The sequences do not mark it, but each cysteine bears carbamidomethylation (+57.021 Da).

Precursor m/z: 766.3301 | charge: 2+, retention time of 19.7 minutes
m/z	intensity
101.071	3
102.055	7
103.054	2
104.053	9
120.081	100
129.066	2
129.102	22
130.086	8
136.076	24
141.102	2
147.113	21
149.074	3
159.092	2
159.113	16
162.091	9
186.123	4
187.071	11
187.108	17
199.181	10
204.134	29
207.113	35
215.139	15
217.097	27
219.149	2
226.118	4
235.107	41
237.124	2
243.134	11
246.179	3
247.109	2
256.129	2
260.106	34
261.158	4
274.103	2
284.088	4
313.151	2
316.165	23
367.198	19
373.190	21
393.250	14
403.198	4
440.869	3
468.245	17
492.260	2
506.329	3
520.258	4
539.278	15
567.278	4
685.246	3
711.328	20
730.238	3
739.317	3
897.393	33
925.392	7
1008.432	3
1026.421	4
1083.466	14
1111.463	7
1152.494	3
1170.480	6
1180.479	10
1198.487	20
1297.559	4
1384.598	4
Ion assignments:
102.055	imm E
120.081	imm F
129.102	y1-H2O
130.086	y1-NH3
136.076	imm Y
147.113	y1
186.123	y2-H2O
187.071	internal GE
187.108	y2-NH3
204.134	y2
207.113	a2
217.097	b2-H2O
235.107	b2
316.165	b3-H2O
367.198	y3
468.245	y4
539.278	y5
711.328	y7
897.393	y9
1008.432	y10-H2O
1083.466	y11
1180.479	y12-H2O
1198.487	y12
1297.559	y13
1384.598	y14
Ranked matches:
* FSVS(fo)GEGEGDATYGK, probability 0.70
* other, probability 0.30

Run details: The sample was taken from Homo sapiens. Experimental condition: strain: HEK293T; material: cell lysate; genotype: transient expression of GFP; treatment: GFP bait (control); medium: DMEM with 10% fetal bovine serum; extract: GFP-Trap pulldown. Peptides were generated by digestion with trypsin. Fragmentation: HCD; instrument: Orbitrap Fusion Lumos.